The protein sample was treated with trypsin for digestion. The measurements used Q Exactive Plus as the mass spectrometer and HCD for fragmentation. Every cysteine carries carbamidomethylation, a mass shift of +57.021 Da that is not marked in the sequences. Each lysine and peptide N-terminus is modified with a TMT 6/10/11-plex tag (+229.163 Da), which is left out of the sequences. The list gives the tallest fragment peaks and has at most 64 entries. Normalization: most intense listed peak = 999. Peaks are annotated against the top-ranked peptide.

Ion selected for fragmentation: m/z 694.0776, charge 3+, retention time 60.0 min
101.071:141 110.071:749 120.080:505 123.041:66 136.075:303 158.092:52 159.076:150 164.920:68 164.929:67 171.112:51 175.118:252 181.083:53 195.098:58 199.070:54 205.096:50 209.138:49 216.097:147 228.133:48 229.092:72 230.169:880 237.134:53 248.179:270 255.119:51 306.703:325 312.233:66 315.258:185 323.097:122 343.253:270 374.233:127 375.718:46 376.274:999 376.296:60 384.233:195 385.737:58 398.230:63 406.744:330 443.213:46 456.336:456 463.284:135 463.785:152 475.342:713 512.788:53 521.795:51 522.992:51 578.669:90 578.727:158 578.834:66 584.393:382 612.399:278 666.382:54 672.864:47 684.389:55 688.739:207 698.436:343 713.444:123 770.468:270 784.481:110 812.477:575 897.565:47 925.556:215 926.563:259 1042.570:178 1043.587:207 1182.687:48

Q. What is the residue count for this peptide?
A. Number of residues: 15.

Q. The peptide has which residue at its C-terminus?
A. Lysine, i.e. K.

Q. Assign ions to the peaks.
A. y1 376.274 | y2 475.342 | y3 612.399 | y3^2 306.703 | y4 713.444 | y5 770.468 | y5^2 385.737 | y8 1042.570 | y8^2 521.795 | b1 343.253 | b2 456.336 | b3 584.393 | b4 698.436 | b5 812.477 | b6 925.556 | b9 1182.687 | y8-H2O^2 512.788 | a1 315.258 | a5 784.481 | a6 897.565 | internal GT 159.076 | internal LG 171.112 | internal HV-CO 209.138 | internal SQ 216.097 | internal NL 228.133 | internal NN 229.092 | internal HV 237.134 | immonium Q 101.071 | immonium H 110.071 | cleaved tag 230.169

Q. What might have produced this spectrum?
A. ILQNNLLGSQGTHVK (99%)

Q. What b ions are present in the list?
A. b1, b2, b3, b4, b5, b6 and b9.

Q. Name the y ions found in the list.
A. y1, y2, y3, y4, y5 and y8.

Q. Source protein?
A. DNA-directed RNA polymerase I subunit RPA1 (Polr1a, O35134), residues 168 to 182 (other genes whose proteins hold it: 1).

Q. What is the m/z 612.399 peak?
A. Identity of m/z 612.399: y3 - the last 3 residues (HVK), charge 1+.